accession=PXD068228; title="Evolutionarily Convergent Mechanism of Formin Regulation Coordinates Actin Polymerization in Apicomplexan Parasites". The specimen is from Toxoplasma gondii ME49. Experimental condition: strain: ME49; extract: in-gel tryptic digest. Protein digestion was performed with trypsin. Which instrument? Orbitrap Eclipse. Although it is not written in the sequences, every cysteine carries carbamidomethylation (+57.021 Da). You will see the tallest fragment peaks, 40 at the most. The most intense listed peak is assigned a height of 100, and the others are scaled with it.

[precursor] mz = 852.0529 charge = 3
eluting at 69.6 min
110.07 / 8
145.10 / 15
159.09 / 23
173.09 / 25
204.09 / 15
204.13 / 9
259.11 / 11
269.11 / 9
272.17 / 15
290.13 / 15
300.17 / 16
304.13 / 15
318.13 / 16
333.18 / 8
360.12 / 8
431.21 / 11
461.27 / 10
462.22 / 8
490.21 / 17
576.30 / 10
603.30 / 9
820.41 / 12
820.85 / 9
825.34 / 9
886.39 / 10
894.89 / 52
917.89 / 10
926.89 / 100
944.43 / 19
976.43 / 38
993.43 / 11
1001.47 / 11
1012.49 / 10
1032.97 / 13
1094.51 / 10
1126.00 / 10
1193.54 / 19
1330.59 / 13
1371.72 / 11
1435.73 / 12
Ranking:
  TAMWLVPDM[Oxidation]YHSLCQEDKEGK [secure]
Modified residues: oxidation on M9 | Molecular formula: C110H168N28O36S3 | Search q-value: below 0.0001 | Source protein: Serine aminopeptidase S33 domain-containing protein (TGME49_286580, S8F5C0) | Residues: 897-917 | Taxon: Toxoplasma gondii | Neutral mass: 2553.137 Da | Order not shown by the fragments: T1-A2, P7-D8, M9-Y10, S12-L13, C14-E16, G20-K21
Fragment matches:
110.07  imm H
145.10  a_2
159.09  imm W
173.09  b_2
204.13  y_2
272.17  int. WL-CO
290.13  int. MW-CO
300.17  int. WL
304.13  b_3
318.13  int. MW
333.18  y_3
360.12  int. PDM[Oxidation]
431.21  int. MWL
461.27  y_4
462.22  a_4
490.21  b_4
576.30  y_5
603.30  b_5
820.85  y_13 2+
894.89  y_15-CH4SO 2+
917.89  y_15-H2O 2+
926.89  y_15 2+
944.43  y_16-CH4SO 2+
976.43  y_16 2+
993.43  y_8
1032.97  y_17 2+
1126.00  y_18 2+
1193.54  y_10
1330.59  y_11